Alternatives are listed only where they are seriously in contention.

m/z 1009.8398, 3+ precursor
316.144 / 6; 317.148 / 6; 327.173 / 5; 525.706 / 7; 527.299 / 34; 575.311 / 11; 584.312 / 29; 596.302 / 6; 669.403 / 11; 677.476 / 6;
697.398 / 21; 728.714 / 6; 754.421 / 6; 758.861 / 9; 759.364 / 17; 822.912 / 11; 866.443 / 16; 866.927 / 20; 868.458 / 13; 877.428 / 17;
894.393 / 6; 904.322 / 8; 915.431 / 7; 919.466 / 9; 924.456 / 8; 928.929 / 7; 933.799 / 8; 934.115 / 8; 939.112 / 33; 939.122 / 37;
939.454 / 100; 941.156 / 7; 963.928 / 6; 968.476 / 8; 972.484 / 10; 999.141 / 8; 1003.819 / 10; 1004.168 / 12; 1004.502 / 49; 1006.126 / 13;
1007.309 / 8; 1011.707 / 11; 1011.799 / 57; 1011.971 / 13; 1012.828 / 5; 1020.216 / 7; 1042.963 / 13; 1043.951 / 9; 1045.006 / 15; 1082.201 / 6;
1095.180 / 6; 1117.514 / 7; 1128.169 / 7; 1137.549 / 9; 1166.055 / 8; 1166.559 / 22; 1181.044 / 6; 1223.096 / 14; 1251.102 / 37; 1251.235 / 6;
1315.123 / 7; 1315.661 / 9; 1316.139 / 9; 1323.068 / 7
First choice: LVWQGIGNAEIDSKPDNPEEFINNSIK
Confidence: 0.90
Could also be: none
Mass error: -0.3 ppm; Share of listed intensity explained: 48%; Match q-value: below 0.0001; Residues whose order the peaks leave open: L1-V2, E10-D12, P15-N17, P18-I22, N23-K27
Matched peaks: 939.454 -> y25(3+) iso1, 939.122 -> y25(3+), 1251.102 -> y23(2+), 527.299 -> b4, 584.312 -> b5, 1166.559 -> y21(2+) iso1, 697.398 -> b6, 866.443 -> y15(2+), 1045.006 -> y18(2+), 868.458 -> b8, 1004.168 -> prec-NH3(3+), 822.912 -> y14(2+), 575.311 -> y5, 669.403 -> a6, 1003.819 -> prec-H2O(3+), 919.466 -> b17(2+), 1137.549 -> y20(2+), 758.861 -> y13(2+), 1166.055 -> y21(2+), 915.431 -> y16-NH3(2+), 1315.123 -> y24(2+), 754.421 -> b7

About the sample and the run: The specimen is from Flavobacterium sp. F52. Cleaved with trypsin. Measurements were performed with Orbitrap Fusion as the instrument.